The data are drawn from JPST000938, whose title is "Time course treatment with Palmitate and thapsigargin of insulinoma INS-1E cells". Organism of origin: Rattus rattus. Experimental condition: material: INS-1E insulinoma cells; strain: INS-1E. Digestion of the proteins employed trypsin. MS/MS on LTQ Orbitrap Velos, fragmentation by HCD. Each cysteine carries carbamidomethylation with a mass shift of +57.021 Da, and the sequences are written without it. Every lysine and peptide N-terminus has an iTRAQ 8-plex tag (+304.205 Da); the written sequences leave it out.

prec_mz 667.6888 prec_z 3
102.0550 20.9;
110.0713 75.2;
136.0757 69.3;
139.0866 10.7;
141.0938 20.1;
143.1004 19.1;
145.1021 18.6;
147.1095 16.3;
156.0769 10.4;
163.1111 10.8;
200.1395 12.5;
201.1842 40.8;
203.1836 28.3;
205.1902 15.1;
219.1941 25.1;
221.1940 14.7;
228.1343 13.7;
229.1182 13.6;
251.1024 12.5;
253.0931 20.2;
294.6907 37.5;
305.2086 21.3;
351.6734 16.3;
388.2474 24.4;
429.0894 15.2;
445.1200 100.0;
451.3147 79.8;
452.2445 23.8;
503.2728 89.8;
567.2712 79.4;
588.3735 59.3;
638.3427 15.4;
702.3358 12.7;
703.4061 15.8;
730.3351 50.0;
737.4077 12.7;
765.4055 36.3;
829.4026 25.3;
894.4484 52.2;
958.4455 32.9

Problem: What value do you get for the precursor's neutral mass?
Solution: From (m/z − 1.00728) × 3 we get 2000.045 Da.

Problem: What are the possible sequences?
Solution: M(ox)DYVEINIDHK
Match confidence: 99%
Next best: n/a

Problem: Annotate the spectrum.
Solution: 102.0550 (E immonium) | 110.0713 (H immonium) | 136.0757 (Y immonium) | 200.1395 (internal IN-CO) | 228.1343 (internal IN) | 229.1182 (internal VE) | 253.0931 (internal DH) | 294.6907 (y2^2+) | 305.2086 (intact tag) | 451.3147 (y1) | 452.2445 (b1) | 503.2728 (b2-CH4SO) | 567.2712 (b2) | 588.3735 (y2) | 702.3358 (a3) | 703.4061 (y3) | 730.3351 (b3) | 765.4055 (b4-CH4SO) | 829.4026 (b4) | 894.4484 (b5-CH4SO) | 958.4455 (b5)

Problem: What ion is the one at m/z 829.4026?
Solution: The peak at m/z 829.4026 belongs to b4, i.e. the first 4 residues (MDYV), charge 1+.